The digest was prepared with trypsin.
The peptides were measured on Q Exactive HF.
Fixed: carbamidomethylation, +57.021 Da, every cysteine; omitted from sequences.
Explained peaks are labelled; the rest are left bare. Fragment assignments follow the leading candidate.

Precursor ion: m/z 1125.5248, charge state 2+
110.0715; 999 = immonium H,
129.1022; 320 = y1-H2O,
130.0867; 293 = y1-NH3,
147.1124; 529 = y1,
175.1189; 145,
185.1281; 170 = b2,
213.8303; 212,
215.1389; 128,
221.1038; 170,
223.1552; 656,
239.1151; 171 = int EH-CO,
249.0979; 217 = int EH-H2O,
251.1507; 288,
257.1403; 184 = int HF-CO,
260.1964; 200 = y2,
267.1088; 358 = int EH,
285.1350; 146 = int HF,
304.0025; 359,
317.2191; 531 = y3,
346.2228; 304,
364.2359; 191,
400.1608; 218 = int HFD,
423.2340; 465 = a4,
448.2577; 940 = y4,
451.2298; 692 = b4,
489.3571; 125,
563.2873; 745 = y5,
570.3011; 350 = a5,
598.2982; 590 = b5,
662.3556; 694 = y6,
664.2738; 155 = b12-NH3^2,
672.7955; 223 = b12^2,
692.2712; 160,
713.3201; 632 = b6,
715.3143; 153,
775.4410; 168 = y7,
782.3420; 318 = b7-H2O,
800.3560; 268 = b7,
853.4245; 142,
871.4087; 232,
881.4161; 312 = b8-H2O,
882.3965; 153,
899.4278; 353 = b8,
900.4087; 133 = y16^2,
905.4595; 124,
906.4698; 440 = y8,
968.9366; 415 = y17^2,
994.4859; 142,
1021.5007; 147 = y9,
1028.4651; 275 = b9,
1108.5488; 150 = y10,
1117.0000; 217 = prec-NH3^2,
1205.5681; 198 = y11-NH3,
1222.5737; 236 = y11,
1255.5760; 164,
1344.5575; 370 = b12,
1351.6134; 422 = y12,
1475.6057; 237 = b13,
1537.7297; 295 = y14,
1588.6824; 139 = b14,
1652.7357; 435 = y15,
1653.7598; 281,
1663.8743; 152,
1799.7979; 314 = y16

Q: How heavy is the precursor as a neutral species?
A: 2249.035 Da; that is (m/z − 1.00728) times 2.

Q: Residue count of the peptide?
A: Its length is 20 residues.

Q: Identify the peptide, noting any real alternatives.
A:
1. ALEHFDSVENSDMIVDMGIK, 0.99

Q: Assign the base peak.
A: For m/z 110.0715, the assignment is immonium H: the immonium ion of histidine.

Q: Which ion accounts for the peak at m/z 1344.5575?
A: Assignment for m/z 1344.5575: b12, i.e. the first 12 residues (ALEHFDSVENSD), charge 1+.